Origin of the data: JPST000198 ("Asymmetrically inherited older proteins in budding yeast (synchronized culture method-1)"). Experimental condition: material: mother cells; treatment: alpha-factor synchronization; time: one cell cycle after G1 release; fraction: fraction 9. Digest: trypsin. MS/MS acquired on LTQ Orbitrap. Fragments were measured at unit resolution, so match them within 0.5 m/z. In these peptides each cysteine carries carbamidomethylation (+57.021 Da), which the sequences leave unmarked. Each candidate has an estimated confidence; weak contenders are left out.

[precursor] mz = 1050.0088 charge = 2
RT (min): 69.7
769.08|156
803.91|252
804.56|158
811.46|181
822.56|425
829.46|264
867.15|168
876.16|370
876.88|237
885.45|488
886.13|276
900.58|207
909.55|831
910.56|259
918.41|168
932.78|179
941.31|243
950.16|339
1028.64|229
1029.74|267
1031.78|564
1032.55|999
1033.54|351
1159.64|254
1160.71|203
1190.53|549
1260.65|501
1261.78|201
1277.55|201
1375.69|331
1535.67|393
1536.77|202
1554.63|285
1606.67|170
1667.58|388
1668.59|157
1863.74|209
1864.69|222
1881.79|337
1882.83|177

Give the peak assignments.
ion	m/z
y7	822.56
y8	909.55
y10	1159.64
y11	1260.65
y12	1375.69
y13	1535.67
y14	1606.67
y14++	803.91
y15++	885.45
y16++	950.16
b10	1190.53
b11	1277.55
b13	1554.63
b14	1667.58
b16	1881.79
b16-H2O	1863.74
y8 iso1	910.56
y10 iso1	1160.71
y11 iso1	1261.78
y13 iso1	1536.77
b14 iso1	1668.59
b16-H2O iso1	1864.69
b16 iso1	1882.83

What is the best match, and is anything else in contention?
1. VTEYACDTIHSNYLTIAK 99%

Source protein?
Ubiquitin carboxyl-terminal hydrolase 14 (UBP14, P38237), residues 63 to 80.

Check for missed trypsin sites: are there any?
Zero missed sites.

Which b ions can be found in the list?
b10, b11, b13, b14 and b16.

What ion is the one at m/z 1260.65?
The peak at m/z 1260.65 belongs to y11, i.e. the last 11 residues (TIHSNYLTIAK), charge 1+.